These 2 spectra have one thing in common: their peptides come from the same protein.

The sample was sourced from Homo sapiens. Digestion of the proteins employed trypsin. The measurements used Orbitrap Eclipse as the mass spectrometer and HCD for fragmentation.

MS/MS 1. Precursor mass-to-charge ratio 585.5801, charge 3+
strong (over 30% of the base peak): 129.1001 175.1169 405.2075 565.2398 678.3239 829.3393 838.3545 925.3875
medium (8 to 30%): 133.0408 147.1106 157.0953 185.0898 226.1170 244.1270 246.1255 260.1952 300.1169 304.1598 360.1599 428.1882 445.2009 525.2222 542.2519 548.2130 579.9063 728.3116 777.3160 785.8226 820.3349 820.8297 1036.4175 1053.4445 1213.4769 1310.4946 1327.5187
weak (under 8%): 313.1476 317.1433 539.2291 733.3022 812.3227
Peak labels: 175.12 (y1 +R), 304.16 (y2 +E), 405.21 (y3 +T), 565.24 (y4 +C(cam)), 678.32 (y5 +L), 838.35 (y6 +C(cam)), 925.39 (y7 +S), 1053.44 (y8 +Q), 1213.48 (y9 +C(cam)), 1327.52 (y10 +N), 728.31 (y11^2 +K), 785.82 (y12^2 +D), 829.34 (y13^2 +S), 185.09 (b2 +PS), 300.12 (b3 +D), 542.25 (b5 +KN), 548.21 (y4-17), 820.33 (y6-18), 1036.42 (y8-17), 1310.49 (y10-17), 777.32 (y12-17^2), 820.83 (y13-17^2), 157.10 (a2), 579.91 (p-17^3), 244.13 (int DK), 445.20 (int SDKN)
Putative peptide: PSDKNC(cam)QSC(cam)LC(cam)TER
Match confidence: 99%
Could also be: none

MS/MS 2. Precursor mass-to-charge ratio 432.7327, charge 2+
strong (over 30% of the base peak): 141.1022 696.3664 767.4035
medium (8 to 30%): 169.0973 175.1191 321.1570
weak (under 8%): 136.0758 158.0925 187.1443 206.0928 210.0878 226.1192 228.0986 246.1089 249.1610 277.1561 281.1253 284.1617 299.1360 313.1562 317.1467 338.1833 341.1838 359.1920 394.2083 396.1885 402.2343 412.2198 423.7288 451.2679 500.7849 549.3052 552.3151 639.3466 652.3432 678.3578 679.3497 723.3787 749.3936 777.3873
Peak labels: 175.12 (y1 +R), 338.18 (y2 +Y), 451.27 (y3 +I), 552.32 (y4 +T), 639.35 (y5 +S), 696.37 (y6 +G), 767.40 (y7 +A), 169.10 (b2 +PA), 226.12 (b3 +G), 158.09 (y1-17), 321.16 (y2-17), 678.36 (y6-18), 749.39 (y7-18), 396.19 (b5-18), 141.10 (a2), 423.73 (p-18^2), 228.10 (int GST-18), 246.11 (int GST), 249.16 (int IY-28), 277.16 (int IY), 317.15 (int AGST), 359.19 (int GSTI), 136.08 (Y immonium)
Putative peptide: PAGSTIYR
Match confidence: 99%
Could also be: none

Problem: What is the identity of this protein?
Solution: Mucin-5AC (MUC5AC, P98088).